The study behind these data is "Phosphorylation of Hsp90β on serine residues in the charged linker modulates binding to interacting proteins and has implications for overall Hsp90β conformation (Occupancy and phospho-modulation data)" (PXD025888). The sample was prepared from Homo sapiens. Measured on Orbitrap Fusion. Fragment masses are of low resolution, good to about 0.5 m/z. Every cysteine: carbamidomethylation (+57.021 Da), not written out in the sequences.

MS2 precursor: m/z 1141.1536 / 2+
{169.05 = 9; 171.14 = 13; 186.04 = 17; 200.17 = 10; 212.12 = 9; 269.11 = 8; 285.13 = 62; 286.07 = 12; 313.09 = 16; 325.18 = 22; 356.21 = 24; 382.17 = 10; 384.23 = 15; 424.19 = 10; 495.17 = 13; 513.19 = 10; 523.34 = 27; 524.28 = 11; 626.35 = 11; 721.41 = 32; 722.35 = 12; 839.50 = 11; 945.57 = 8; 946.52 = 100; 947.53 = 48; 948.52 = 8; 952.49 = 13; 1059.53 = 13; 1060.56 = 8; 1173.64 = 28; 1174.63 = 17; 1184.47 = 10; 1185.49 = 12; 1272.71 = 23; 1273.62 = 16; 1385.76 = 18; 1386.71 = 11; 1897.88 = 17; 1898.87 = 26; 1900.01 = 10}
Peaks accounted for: no ion series assigned
Ranking: unknown